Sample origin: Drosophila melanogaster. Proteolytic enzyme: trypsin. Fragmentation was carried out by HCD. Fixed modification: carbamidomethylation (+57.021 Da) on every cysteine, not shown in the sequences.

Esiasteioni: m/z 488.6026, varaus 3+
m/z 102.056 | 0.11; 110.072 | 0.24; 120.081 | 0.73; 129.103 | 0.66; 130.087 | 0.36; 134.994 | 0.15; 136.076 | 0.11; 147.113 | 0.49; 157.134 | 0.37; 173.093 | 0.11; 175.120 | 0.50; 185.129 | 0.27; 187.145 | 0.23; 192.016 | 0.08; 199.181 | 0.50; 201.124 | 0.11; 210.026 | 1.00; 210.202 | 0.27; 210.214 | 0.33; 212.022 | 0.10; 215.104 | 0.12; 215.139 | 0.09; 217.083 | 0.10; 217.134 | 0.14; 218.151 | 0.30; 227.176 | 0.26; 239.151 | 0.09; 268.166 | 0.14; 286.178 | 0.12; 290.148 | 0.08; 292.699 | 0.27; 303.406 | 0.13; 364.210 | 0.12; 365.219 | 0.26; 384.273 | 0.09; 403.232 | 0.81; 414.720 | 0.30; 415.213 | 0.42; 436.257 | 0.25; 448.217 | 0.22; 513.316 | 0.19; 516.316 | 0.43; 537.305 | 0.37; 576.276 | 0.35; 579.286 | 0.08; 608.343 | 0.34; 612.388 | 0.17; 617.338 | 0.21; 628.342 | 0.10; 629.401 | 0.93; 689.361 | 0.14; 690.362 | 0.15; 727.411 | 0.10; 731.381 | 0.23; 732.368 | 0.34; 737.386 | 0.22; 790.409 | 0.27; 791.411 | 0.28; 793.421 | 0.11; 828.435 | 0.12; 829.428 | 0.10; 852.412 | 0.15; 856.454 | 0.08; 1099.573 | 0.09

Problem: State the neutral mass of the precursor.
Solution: 1462.786 Da, which is the difference m/z − 1.00728 multiplied by 3.

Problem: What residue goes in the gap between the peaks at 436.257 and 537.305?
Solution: Between the peaks lies a gap of 101.048, matching threonine (T), for which the residue mass is 101.048.

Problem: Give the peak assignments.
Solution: y1 +K at 147.113; y2 +A at 218.151; y3 +F at 365.219; y4 +A at 436.257; y5 +T at 537.305; y6 +A at 608.343; y7 +E at 737.386; y8 +D at 852.412; b3 +VRK at 384.273; b4 +E at 513.316; b5 +V at 612.388; b6 +D at 727.411; b6^2 at 364.210; b7 +E at 856.454; b10 +ATA at 1099.573; y1-H2O at 129.103; y1-NH3 at 130.087; y2-NH3 at 201.124; b2-NH3 at 239.151; immonium E at 102.056; immonium F at 120.081

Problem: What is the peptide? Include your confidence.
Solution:
1. VRKEVDEATAFAK	0.99
Likely also present: ALTIQASDR, 2+, precursor 487.77. Ions: y1 at 175.120; b2 at 185.129; b3 at 286.178; y2 at 290.148; y4 at 448.217; y5 at 576.276; y6 at 689.361; y7 at 790.409